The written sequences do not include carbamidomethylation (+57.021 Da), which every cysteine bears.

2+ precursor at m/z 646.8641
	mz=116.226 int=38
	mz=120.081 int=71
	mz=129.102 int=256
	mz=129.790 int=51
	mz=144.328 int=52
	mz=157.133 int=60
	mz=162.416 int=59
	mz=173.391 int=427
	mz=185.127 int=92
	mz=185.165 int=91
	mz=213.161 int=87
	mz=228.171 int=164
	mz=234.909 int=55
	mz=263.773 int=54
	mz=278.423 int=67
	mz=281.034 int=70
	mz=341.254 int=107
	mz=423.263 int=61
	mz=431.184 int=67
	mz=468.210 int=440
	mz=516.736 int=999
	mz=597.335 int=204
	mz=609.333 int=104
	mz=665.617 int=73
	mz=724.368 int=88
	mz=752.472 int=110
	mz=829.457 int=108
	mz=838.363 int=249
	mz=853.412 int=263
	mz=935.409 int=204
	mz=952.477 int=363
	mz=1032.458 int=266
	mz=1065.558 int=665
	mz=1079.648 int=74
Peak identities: 609.333: y5; 724.368: y6 +D; 853.412: y7 +E; 952.477: y8 +V; 1065.558: y9 +I; 597.335: y10^2 +K; 228.171: b2 +VK; 341.254: b3 +I; 120.081: immonium F
Peptide: VKIVEDLFSSR [high]
Mods: none
Elemental formula: C58H97N15O18
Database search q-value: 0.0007
Taxon: Ferrimicrobium acidiphilum
Order not fixed by the main ion series: L7-R11

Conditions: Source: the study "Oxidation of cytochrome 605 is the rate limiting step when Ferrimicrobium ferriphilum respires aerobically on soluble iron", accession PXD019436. The sample derives from Ferrimicrobium acidiphilum DSM 19497. Recorded for this sample: run type: fraction series; strain: DSM 19497; material: cells; fraction: basic reverse phase fraction 02. Digestion: trypsin. Note that the data were acquired on Orbitrap Fusion with HCD fragmentation.